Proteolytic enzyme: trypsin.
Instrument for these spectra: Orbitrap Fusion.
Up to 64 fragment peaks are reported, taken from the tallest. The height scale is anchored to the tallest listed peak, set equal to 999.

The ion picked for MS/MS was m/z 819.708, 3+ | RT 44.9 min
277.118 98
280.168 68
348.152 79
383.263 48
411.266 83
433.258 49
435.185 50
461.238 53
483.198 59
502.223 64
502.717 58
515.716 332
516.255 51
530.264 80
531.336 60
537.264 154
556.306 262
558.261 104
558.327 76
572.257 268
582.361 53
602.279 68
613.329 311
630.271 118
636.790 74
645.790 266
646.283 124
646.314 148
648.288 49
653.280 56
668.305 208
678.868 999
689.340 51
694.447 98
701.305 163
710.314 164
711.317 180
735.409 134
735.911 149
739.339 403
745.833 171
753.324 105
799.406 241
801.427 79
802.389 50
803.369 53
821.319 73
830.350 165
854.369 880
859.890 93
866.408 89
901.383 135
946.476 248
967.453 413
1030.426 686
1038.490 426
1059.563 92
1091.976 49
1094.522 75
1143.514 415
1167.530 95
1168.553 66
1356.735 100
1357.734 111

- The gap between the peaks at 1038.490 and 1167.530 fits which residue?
  Observed difference: 129.040. Matching residue: glutamate (E). Residue mass: 129.043.

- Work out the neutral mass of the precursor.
  2456.102 Da, where the mass equals 3 times (m/z − 1.00728).

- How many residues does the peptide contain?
  21 residues long.

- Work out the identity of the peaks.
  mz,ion
537.26,y4
668.31,y5
739.34,y6
854.37,y7
967.45,y8
1038.49,y9
1167.53,y10
483.20,b4
630.27,b5
701.31,b6
830.35,b7
901.38,b8
1030.43,b9
515.72,b9²⁺
1143.51,b10
572.26,b10²⁺
645.79,b11²⁺
710.31,b12²⁺
745.83,b13²⁺
859.89,b15²⁺
636.79,b11-H2O²⁺
277.12,int(FE)
348.15,int(FAE)
461.24,int(AELF)

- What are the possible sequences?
    VMDHFAEAELFEALDAMNFEK, 99%